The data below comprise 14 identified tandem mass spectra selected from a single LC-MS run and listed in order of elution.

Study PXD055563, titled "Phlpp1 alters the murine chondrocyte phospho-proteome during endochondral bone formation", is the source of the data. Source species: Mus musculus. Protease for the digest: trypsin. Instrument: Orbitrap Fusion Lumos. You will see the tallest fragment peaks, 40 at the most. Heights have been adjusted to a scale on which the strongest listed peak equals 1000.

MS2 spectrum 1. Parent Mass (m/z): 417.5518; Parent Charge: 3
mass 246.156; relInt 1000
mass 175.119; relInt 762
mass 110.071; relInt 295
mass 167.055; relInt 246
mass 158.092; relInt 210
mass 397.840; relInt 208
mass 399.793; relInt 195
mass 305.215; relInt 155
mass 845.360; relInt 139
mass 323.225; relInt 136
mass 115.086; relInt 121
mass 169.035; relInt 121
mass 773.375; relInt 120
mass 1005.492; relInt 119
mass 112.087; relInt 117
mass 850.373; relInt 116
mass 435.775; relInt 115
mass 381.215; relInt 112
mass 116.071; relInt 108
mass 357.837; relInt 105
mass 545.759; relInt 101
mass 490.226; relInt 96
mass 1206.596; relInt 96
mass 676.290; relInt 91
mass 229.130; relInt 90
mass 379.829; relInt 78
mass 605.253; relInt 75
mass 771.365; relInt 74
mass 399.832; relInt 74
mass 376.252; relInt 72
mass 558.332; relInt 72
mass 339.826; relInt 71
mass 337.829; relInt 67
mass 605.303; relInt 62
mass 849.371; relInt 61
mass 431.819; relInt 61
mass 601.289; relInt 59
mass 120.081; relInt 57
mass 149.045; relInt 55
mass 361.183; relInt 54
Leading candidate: [TMTpro]-NRADEDAR (99%)
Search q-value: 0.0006
Identified fragments: 112.087 Imm-R-NH3 | 158.092 y1-NH3 | 175.119 y1 | 229.130 y2-NH3 | 246.156 y2 | 305.215 intact tag | 361.183 y3 | 381.215 b4++ | 490.226 y4 | 558.332 b2-NH3 | 605.253 y5 | 676.290 y6 | 1005.492 b6

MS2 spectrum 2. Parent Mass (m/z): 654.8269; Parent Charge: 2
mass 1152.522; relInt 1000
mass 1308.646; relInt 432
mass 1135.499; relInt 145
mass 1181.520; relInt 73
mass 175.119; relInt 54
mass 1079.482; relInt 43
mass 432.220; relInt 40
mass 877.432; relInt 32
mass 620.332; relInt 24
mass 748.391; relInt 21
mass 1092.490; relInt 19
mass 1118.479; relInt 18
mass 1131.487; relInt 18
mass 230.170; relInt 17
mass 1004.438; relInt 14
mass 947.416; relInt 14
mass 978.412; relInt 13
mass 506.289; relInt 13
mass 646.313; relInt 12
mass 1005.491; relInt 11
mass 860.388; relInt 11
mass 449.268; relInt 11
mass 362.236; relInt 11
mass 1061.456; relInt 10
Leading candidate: [TMTpro]-GSGNQEQER (90%)
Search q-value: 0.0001
Identified fragments: 175.119 y1 | 362.236 b1 | 432.220 y3 | 449.268 b2 | 506.289 b3 | 620.332 b4 | 646.313 parent-NH3++ | 748.391 b5 | 860.388 y7 | 877.432 b6 | 947.416 y8 | 1005.491 b7 | 1308.646 parent

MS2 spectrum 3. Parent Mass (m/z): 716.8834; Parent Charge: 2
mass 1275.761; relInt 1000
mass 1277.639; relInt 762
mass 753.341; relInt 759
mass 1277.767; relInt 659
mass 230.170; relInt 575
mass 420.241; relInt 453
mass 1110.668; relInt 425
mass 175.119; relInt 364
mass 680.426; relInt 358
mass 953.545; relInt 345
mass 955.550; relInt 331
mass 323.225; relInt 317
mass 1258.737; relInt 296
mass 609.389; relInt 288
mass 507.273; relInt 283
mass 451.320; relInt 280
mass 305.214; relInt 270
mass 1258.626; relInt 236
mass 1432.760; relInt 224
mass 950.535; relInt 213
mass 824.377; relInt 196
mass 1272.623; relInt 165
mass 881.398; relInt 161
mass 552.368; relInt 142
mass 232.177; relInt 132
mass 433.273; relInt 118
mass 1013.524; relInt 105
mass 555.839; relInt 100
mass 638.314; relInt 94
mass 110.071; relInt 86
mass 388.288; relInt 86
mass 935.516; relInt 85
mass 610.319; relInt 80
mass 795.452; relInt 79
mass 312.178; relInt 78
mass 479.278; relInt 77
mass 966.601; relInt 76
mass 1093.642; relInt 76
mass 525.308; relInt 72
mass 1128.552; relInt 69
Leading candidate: [TMTpro]-DSMDAGTK[TMTpro] (99%)
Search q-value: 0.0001
Identified fragments: 305.214 intact tag | 420.241 b1 | 451.320 y1 | 479.278 a2 | 507.273 b2 | 552.368 y2 | 609.389 y3 | 610.319 a3 | 638.314 b3 | 680.426 y4 | 753.341 b4 | 795.452 y5 | 824.377 b5 | 881.398 b6 | 1013.524 y7 | 1432.760 parent

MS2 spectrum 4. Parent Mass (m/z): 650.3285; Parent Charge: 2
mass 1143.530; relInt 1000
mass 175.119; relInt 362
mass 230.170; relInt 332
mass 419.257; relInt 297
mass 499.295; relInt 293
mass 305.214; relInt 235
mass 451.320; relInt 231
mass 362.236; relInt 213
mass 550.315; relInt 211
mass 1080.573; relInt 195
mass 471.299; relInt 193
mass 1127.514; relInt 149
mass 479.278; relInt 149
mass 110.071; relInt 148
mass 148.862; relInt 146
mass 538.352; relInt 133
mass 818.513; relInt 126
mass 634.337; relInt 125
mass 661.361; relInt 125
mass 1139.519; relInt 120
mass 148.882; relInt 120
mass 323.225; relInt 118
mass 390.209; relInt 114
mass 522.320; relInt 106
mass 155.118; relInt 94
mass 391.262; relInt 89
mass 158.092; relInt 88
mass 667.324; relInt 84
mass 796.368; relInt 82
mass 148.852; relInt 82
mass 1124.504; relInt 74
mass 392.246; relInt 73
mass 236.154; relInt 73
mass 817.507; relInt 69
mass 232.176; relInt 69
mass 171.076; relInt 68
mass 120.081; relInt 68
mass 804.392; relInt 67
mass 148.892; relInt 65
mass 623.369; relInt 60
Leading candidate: [TMTpro]-AEEFEQSR (90%)
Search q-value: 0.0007
Identified fragments: 120.081 Imm-F | 158.092 y1-NH3 | 175.119 y1 | 305.214 intact tag | 390.209 y3 | 634.337 b3

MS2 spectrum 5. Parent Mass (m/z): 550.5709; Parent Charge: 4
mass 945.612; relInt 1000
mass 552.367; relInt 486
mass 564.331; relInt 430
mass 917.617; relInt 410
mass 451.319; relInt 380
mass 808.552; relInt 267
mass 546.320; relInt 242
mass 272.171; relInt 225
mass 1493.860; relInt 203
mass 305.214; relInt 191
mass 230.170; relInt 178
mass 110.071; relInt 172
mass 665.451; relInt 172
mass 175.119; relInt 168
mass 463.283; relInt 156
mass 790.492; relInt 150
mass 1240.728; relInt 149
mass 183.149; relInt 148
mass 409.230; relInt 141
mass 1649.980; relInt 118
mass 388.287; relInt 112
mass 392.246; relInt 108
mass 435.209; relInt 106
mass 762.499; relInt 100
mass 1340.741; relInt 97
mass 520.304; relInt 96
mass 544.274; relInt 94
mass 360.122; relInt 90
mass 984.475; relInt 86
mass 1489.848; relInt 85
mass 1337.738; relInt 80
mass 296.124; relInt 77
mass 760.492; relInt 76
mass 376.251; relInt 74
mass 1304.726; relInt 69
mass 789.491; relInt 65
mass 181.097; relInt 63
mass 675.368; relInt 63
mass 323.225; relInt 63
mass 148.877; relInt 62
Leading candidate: [TMTpro]-AK[TMTpro]HPM[Oxidation]DTEITK[TMTpro] (99%)
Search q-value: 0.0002
Identified fragments: 110.071 Imm-H | 305.214 intact tag | 360.122 internal PM[Oxidation]D | 376.251 b1 | 451.319 y1 | 552.367 y2 | 665.451 y3 | 808.552 b2 | 917.617 a3 | 945.612 b3 | 1240.728 b6-CH4SO | 1304.726 b6

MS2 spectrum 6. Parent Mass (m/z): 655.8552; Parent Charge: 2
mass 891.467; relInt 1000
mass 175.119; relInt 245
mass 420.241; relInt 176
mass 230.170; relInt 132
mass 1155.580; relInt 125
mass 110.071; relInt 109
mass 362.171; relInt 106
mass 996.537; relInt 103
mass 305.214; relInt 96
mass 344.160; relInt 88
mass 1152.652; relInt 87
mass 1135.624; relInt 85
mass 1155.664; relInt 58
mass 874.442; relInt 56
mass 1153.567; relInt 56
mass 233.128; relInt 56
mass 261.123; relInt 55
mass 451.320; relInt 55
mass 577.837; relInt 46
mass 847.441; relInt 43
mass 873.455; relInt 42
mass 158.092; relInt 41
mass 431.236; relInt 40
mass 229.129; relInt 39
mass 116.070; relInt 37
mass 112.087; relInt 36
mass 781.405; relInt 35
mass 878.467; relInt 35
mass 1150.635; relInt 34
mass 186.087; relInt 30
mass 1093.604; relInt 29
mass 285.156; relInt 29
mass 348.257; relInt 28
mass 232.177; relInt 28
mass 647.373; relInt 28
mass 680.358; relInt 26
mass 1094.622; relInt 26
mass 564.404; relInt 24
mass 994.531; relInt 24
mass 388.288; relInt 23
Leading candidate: [TMTpro]-DPYTVGQAR (99%)
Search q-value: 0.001
Identified fragments: 112.087 Imm-R-NH3 | 158.092 y1-NH3 | 175.119 y1 | 186.087 internal GQ | 229.129 y2-NH3 | 233.128 internal PY-CO | 261.123 internal PY | 285.156 internal VGQ | 305.214 intact tag | 344.160 internal PYT-H2O | 362.171 internal PYT | 420.241 b1 | 431.236 y4 | 680.358 b3 | 781.405 b4 | 873.455 y8-H2O | 874.442 y8-NH3 | 891.467 y8

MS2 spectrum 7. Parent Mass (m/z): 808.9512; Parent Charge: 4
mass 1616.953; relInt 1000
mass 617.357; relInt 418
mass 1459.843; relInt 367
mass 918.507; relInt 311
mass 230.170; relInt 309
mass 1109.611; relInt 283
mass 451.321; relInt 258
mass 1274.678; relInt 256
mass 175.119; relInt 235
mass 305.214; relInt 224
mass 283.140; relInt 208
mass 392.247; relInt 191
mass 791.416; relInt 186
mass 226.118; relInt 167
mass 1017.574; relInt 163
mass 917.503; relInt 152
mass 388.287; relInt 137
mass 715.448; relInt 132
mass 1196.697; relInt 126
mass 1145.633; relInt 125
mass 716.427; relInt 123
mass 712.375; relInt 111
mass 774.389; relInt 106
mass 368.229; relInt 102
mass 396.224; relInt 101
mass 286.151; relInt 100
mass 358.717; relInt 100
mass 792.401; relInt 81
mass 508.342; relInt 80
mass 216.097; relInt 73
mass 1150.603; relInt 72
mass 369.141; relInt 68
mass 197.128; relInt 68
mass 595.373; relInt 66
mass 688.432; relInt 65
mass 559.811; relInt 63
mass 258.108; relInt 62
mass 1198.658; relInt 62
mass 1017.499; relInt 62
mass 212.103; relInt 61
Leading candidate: [TMTpro]-SPQVTTENITTNTK[TMTpro]PQTSTSGK[TMTpro] (90%)
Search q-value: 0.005
Identified fragments: 305.214 intact tag | 392.247 b1 | 451.321 y1 | 508.342 y2 | 595.373 y3 | 617.357 b3 | 688.432 a4 | 716.427 b4 | 1109.611 y8

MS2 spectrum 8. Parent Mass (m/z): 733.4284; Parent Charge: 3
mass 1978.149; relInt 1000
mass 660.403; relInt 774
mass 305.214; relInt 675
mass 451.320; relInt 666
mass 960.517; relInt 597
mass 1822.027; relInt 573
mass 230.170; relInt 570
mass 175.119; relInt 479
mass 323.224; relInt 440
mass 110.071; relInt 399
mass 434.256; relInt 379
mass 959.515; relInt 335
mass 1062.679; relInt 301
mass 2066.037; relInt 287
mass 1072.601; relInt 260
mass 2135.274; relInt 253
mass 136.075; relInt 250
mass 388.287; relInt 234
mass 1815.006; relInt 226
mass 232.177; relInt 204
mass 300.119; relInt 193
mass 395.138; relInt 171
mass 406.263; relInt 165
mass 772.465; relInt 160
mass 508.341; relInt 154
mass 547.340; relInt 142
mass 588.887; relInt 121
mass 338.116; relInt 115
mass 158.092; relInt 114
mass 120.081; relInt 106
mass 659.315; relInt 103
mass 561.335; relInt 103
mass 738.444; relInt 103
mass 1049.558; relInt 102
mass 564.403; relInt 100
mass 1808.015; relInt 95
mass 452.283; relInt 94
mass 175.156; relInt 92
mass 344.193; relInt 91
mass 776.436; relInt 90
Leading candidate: [TMTpro]-ELM[Oxidation]K[TMTpro]LPSDVVTSVR (99%)
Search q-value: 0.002
Identified fragments: 158.092 y1-NH3 | 175.119 y1 | 300.119 internal PSD | 305.214 intact tag | 344.193 y3-NH3 | 406.263 a1 | 434.256 b1 | 547.340 b2 | 561.335 y5 | 660.403 y6 | 959.515 y9 | 1062.679 b4-CH4SO | 1072.601 y10

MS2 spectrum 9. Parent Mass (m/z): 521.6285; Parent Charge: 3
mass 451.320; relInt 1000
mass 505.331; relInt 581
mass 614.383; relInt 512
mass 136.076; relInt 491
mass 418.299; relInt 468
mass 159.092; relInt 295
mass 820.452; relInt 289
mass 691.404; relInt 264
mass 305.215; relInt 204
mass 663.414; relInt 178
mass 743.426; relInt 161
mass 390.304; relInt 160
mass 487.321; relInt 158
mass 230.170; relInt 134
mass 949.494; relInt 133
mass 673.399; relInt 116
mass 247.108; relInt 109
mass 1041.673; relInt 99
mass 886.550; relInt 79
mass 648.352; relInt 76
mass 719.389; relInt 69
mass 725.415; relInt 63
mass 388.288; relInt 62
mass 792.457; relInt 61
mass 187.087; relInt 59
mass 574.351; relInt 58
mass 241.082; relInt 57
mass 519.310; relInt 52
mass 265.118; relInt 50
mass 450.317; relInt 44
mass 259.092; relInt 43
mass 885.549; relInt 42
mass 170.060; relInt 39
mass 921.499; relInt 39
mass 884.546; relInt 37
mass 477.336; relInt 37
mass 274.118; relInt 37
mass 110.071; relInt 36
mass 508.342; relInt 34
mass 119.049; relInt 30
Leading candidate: [TMTpro]-ISWEEYK[TMTpro] (99%)
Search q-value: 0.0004
Identified fragments: 136.076 Imm-Y | 159.092 Imm-W | 241.082 internal EE-H2O | 259.092 internal EE | 274.118 internal SW | 305.215 intact tag | 390.304 a1 | 418.299 b1 | 451.320 y1 | 477.336 a2 | 487.321 b2-H2O | 505.331 b2 | 614.383 y2 | 663.414 a3 | 673.399 b3-H2O | 691.404 b3 | 725.415 y3-H2O | 743.426 y3 | 792.457 a4 | 820.452 b4 | 921.499 a5 | 949.494 b5

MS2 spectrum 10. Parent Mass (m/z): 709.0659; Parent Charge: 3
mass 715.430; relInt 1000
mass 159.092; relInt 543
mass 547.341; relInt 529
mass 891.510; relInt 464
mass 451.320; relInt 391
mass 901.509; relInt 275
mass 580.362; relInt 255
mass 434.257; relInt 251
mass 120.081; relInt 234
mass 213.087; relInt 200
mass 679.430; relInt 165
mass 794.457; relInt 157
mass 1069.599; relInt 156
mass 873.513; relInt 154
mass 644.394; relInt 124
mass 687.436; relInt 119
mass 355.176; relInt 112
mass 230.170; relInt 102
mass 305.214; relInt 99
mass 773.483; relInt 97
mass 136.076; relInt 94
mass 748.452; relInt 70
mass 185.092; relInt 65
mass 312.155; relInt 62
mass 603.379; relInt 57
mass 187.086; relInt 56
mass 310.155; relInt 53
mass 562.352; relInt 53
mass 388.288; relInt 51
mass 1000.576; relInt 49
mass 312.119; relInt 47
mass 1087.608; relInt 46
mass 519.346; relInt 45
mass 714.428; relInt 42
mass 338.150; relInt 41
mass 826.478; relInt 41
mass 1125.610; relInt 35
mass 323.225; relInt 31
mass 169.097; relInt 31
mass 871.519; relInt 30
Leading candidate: [TMTpro]-ELPAWVSFPDVEK[TMTpro] (99%)
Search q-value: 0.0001
Identified fragments: 120.081 Imm-F | 159.092 Imm-W | 169.097 internal PA | 185.092 internal PD-CO | 213.087 internal PD | 305.214 intact tag | 312.155 internal PDV | 355.176 internal PAW | 434.257 b1 | 451.320 y1 | 519.346 a2 | 547.341 b2 | 562.352 y2-H2O | 580.362 y2 | 644.394 b3 | 679.430 y3 | 687.436 a4 | 715.430 b4 | 794.457 y4 | 873.513 a5 | 891.510 y5 | 901.509 b5 | 1000.576 b6 | 1069.599 b7-H2O | 1087.608 b7 | 1125.610 y7

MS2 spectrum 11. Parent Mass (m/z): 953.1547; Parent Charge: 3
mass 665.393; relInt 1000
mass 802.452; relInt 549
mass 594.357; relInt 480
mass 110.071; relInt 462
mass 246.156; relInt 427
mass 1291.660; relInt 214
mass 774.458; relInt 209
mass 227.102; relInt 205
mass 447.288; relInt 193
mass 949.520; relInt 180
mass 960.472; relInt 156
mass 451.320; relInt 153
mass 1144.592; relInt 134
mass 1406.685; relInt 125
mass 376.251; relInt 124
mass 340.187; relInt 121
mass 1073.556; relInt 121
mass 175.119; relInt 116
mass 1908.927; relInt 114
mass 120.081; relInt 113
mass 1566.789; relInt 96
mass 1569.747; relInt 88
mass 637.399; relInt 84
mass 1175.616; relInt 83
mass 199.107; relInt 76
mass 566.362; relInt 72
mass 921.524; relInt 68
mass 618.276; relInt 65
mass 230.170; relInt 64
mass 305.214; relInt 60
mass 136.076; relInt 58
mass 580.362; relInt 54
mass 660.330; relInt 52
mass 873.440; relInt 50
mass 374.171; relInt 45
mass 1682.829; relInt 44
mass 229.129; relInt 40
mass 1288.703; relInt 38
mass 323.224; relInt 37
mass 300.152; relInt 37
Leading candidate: [TMTpro]-AAFAHFPELYDFALSNVAEVDAR (99%)
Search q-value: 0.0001
Identified fragments: 110.071 Imm-H | 120.081 Imm-F | 136.076 Imm-Y | 175.119 y1 | 199.107 internal PE-CO | 227.102 internal PE | 229.129 y2-NH3 | 246.156 y2 | 305.214 intact tag | 340.187 internal PEL | 374.171 internal FPE | 376.251 b1 | 447.288 b2 | 566.362 a3 | 594.357 b3 | 618.276 internal PELYD | 637.399 a4 | 660.330 y6 | 665.393 b4 | 774.458 a5 | 802.452 b5 | 873.440 y8 | 921.524 a6 | 949.520 b6 | 960.472 y9 | 1073.556 y10 | 1144.592 y11 | 1175.616 b8 | 1288.703 b9 | 1291.660 y12 | 1406.685 y13 | 1566.789 b11 | 1569.747 y14 | 1682.829 y15 | 1908.927 y17

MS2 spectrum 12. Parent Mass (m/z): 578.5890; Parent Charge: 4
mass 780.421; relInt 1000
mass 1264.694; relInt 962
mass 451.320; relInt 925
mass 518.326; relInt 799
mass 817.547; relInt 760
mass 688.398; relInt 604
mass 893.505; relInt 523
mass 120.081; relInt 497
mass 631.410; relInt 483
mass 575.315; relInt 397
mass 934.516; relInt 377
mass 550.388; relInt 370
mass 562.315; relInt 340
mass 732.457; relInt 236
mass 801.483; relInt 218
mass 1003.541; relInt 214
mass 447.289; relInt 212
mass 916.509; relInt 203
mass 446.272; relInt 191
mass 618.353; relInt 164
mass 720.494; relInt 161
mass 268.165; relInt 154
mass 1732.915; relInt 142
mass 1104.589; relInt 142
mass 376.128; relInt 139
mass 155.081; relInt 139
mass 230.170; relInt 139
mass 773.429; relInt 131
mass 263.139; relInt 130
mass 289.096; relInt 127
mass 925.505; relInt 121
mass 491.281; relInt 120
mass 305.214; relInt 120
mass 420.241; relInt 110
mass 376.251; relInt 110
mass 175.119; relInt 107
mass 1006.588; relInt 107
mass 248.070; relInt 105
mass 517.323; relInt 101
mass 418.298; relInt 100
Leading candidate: [TMTpro]-DAAAFLLSC[Carbamidomethyl]QIPGLVK[TMTpro] (99%)
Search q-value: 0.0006
Identified fragments: 120.081 Imm-F | 155.081 internal PG | 248.070 internal SC[Carbamidomethyl] | 268.165 internal IPG | 289.096 internal C[Carbamidomethyl]Q | 305.214 intact tag | 376.128 internal SC[Carbamidomethyl]Q | 420.241 b1 | 451.320 y1 | 491.281 b2 | 550.388 y2 | 562.315 b3 | 720.494 y4 | 780.421 b5 | 817.547 y5 | 893.505 b6 | 1006.588 b7

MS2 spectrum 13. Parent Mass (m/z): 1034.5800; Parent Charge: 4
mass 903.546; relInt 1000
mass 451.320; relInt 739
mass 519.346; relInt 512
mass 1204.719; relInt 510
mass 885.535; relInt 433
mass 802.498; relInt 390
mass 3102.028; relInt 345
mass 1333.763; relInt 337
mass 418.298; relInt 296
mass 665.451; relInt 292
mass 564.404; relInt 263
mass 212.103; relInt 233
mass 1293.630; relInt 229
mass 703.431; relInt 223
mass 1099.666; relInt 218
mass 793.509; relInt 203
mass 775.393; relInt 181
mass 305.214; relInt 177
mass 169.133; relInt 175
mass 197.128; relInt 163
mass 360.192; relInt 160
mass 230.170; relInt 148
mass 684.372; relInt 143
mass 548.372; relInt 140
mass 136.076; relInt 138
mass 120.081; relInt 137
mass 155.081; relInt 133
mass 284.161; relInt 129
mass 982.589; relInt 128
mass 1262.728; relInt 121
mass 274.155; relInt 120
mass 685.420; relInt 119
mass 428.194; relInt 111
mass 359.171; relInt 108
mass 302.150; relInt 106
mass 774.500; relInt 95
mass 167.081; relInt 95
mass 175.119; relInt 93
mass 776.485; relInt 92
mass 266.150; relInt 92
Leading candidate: [TMTpro]-LTPSVTPVYAPGFPSVVAPNFSLGVEPNSLQTLK[TMTpro] (90%)
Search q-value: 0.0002
Identified fragments: 120.081 Imm-F | 136.076 Imm-Y | 155.081 internal PG | 169.133 internal PV-CO | 197.128 internal PV | 212.103 internal PN | 266.150 internal PSV-H2O | 284.161 internal PSV | 302.150 internal PGF | 305.214 intact tag | 359.171 internal PNF | 360.192 internal PVY | 418.298 b1 | 451.320 y1 | 519.346 b2 | 564.404 y2 | 665.451 y3 | 685.420 b4-H2O | 703.431 b4 | 774.500 a5 | 776.485 y4-NH3 | 793.509 y4 | 802.498 b5 | 885.535 b6-H2O | 903.546 b6 | 982.589 b7-H2O | 1099.666 b8 | 1204.719 y8 | 1262.728 b9 | 1333.763 b10

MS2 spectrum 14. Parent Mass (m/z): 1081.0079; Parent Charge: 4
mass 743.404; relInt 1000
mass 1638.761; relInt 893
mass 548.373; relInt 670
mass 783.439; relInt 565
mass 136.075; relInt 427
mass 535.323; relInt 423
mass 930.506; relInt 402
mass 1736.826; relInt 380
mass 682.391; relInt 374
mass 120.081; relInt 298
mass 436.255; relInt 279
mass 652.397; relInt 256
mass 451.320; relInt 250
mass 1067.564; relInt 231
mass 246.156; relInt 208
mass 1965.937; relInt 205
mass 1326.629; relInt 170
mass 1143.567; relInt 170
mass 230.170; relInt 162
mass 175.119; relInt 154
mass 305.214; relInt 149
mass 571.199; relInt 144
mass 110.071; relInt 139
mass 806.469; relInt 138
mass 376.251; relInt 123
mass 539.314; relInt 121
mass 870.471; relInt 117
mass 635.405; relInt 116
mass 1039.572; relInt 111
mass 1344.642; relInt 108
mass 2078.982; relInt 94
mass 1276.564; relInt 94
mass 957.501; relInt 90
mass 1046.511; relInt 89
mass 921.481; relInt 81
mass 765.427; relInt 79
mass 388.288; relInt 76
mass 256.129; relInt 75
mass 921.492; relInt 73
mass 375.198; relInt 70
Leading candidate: [TMTpro]-AYLMFHPDNEDVLDNVDFYESLLDDSTDPASIEAR (90%)
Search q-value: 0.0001
Identified fragments: 110.071 Imm-H | 120.081 Imm-F | 136.075 Imm-Y | 175.119 y1 | 246.156 y2 | 256.129 internal PAS | 305.214 intact tag | 375.198 y3 | 376.251 b1 | 539.314 b2 | 571.199 internal PDNED | 652.397 b3 | 743.404 y7 | 765.427 b4-H2O | 783.439 b4 | 930.506 b5 | 1039.572 a6 | 1046.511 y10 | 1067.564 b6 | 1276.564 y12 | 1736.826 b12 | 2078.982 b15